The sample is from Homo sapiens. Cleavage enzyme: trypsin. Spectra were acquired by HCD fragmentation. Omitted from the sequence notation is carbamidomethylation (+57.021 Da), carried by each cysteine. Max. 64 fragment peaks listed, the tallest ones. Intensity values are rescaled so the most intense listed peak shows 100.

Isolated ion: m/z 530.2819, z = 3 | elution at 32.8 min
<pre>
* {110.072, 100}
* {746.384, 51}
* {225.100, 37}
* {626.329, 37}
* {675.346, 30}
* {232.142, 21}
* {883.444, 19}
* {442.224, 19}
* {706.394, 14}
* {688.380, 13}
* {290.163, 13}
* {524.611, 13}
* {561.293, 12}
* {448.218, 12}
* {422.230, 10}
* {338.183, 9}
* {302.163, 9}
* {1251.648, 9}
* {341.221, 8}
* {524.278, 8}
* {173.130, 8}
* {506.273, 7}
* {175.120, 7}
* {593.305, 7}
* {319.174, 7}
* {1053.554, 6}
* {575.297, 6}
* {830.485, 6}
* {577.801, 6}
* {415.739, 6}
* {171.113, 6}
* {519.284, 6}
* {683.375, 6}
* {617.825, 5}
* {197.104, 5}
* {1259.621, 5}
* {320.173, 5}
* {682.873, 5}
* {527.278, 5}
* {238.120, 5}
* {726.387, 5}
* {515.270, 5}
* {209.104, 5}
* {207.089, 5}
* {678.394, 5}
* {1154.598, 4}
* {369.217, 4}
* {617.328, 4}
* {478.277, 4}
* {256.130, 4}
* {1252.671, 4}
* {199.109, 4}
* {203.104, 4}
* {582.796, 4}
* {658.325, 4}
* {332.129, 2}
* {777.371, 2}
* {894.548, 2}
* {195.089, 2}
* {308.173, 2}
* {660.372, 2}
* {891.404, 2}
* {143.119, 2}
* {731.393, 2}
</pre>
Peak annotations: 110.072 -> imm. H | 143.119 -> int GL-CO | 171.113 -> int GL | 175.120 -> y1 | 197.104 -> a2 | 199.109 -> int PT | 207.089 -> b2-H2O | 209.104 -> int HA | 225.100 -> b2 | 232.142 -> y2 | 238.120 -> int PTG-H2O | 256.130 -> int PTG | 308.173 -> int GLH | 320.173 -> b3-H2O | 338.183 -> b3 | 369.217 -> int IPTG | 422.230 -> b8^2 | 442.224 -> y8^2 | 448.218 -> y4 | 506.273 -> int PTGLH | 524.278 -> precursor-H2O^3 | 524.611 -> precursor-NH3^3 | 527.278 -> y10^2 | 575.297 -> b6-H2O | 577.801 -> y11^2 | 593.305 -> b6 | 617.328 -> y12-H2O^2 | 617.825 -> y12-H2O^2+i | 626.329 -> y12^2 | 658.325 -> y6-NH3 | 675.346 -> y6 | 678.394 -> a7 | 682.873 -> y13^2 | 683.375 -> y13^2+i | 688.380 -> b7-H2O | 706.394 -> b7 | 726.387 -> y14^2 | 746.384 -> y7 | 883.444 -> y8 | 1053.554 -> y10 | 1154.598 -> y11 | 1251.648 -> y12
Possible peptides:
* HSIPTGLHANLSEGR [99%]
Modified residues: none
Precursor mass error: +7.6 ppm
Share of listed intensity explained: 82%
Bond coverage: 12 of 14
Organism: Homo sapiens
Measured neutral mass: 1587.824 Da